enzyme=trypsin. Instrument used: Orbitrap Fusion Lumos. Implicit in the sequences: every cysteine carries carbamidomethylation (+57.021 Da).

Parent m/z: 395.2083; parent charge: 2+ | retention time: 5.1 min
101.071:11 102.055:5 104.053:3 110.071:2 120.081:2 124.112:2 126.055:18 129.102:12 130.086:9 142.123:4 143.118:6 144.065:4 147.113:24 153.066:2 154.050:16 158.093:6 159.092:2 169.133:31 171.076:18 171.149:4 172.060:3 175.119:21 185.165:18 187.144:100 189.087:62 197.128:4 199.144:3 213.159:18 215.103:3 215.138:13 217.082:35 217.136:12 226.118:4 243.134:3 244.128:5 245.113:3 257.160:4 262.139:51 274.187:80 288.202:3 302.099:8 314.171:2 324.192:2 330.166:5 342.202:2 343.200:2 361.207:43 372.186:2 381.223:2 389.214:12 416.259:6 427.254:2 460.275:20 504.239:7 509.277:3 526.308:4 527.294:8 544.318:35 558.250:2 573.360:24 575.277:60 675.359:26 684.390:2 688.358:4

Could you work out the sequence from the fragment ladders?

Neutral mass 788.402 Da (precursor m/z 395.2083, 2+).

Series: y; read from: C-terminus; start: water plus a proton (19.018):
y1 175.119: +156.101 = R
y2 274.187: +99.068 = V
y3 389.214: +115.027 = D
y4 504.239: +115.025 = D
y5 575.277: +71.038 = A
y6 688.358: +113.081 = L/I
Between the last y ion and the whole peptide (MH+): 101.05 = T

Answer: the peptide is TLADDVR, with calculated mass 788.403 Da. These steps cannot tell L from I.

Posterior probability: 0.99
Fragment ions: 175.12 (y1+); 274.19 (y2+); 389.21 (y3+); 504.24 (y4+); 575.28 (y5+); 688.36 (y6+); 215.14 (b2+); 158.09 (y1-NH3+); 257.16 (y2-NH3+); 372.19 (y3-NH3+); 558.25 (y5-NH3+); 197.13 (b2-H2O+); 187.14 (a2+); 302.10 (internal ADD)